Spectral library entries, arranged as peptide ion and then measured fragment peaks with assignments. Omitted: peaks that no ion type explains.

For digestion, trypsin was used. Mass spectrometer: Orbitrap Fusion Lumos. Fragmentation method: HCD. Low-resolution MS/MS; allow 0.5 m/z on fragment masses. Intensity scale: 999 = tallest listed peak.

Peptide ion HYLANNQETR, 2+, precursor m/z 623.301
[945.53]=999 (y8)
[1108.58]=575 (y9)
[301.21]=504 (b2)
[946.52]=479 (y8 13C)
[832.41]=430 (y7)
[273.18]=427 (a2)
[1109.57]=322 (y9 13C)
[396.22]=186 (b3-H2O)
[833.45]=168 (y7 13C)
[614.64]=144 (precursor-H2O^2)
[761.39]=142 (y6)
[276.17]=105 (y2)
[414.27]=74 (b3)
[647.36]=55 (y5)
[175.15]=47 (y1)
[928.51]=46 (y8-NH3)
[397.27]=44 (b3-H2O 13C)
[762.41]=41 (y6 13C)
[533.40]=41 (y4)
[485.28]=33 (b4)
[554.78]=31 (y9^2)
[929.47]=31 (y8-NH3 13C)
[970.47]=23 (b8)
[815.37]=23 (y7-NH3)
[1091.55]=22 (y9-NH3)
[405.20]=21 (y3)
P(correct): 0.99

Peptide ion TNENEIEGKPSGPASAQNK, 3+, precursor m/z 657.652
[956.53]=999 (y10)
[957.53]=616 (y10 13C)
[636.03]=399 (y13^2)
[814.14]=389 (y16^2)
[692.61]=370 (y14^2)
[478.98]=365 (y10^2)
[571.50]=360 (y12^2)
[878.70]=342 (y17^2)
[216.07]=291 (b2)
[757.11]=207 (y15^2)
[244.14]=187 (y2-NH3)
[772.46]=148 (y8)
[859.46]=142 (y9)
[869.66]=137 (y17-H2O^2)
[543.03]=129 (y11^2)
[715.42]=123 (y7)
[547.34]=117 (y5)
[1141.64]=109 (y12)
[748.09]=108 (y15-H2O^2 or b15-NH3^2)
[345.14]=106 (b3)
[588.29]=93 (b5)
[860.50]=86 (y9 13C)
[939.51]=84 (y10-NH3)
[199.07]=81 (b2-NH3)
[261.22]=81 (y2)
[1270.73]=78 (y13)
[328.16]=75 (b3-NH3)
P(correct): 0.99

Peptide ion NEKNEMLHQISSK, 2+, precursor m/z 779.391
[1186.64]=999 (y10)
[562.56]=794 (y5)
[699.50]=778 (y6)
[321.34]=759 (y3)
[615.42]=701 (b5)
[1187.64]=564 (y10 13C)
[1072.57]=530 (y9)
[657.89]=519 (y11^2)
[770.30]=512 (precursor-H2O^2)
[943.55]=482 (y8)
[434.37]=475 (y4)
[486.34]=444 (b4)
[244.20]=391 (b2)
[812.55]=371 (y7)
[216.24]=362 (a2 or y2-H2O)
[545.43]=352 (y5-NH3)
[234.26]=349 (y2)
[587.40]=342 (a5)
[700.45]=339 (y6 13C)
P(correct): 0.99